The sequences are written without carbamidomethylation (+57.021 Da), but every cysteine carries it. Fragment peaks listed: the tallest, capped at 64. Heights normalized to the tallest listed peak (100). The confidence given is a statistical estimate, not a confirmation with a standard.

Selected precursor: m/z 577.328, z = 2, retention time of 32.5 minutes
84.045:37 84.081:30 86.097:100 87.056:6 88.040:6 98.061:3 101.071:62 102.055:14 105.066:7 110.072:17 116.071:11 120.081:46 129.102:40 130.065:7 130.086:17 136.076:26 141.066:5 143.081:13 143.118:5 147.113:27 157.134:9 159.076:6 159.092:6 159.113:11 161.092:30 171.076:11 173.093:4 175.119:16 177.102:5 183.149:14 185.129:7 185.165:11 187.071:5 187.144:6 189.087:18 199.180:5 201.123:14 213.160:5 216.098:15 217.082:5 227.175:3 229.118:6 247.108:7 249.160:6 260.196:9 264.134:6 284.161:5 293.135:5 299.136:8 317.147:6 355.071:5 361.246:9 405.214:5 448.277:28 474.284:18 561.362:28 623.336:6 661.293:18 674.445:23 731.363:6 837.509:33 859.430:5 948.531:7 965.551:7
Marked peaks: 86.097 is imm. L/I, 101.071 is imm. Q, 129.102 is y1-H2O, 84.045 is imm. Q-NH3, 837.509 is y7, 161.092 is a2, 84.081 is imm. K-NH3, 448.277 is y4, 561.362 is y5, 147.113 is y1, 136.076 is imm. Y, 674.445 is y6, 474.284 is y8-H2O++, 189.087 is b2, 130.086 is y1-NH3, 216.098 is int SQ, 201.123 is int LS, 171.076 is b2-H2O, 260.196 is y2, 361.246 is y3, 299.136 is b3-H2O, 317.147 is b3, 405.214 is int QYL, 199.180 is int LL-CO, 227.175 is int LL
Suggested sequence: TSQYLLSTLK - high
Chemical formula: C52H88N12O17; Theoretical neutral mass: 1152.6390 Da; Explained intensity: 64%; Backbone bonds with an ion: 8 of 9

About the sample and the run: The digest was prepared with trypsin. The peptide ions were fragmented by HCD; the mass spectrometer was Q Exactive HF.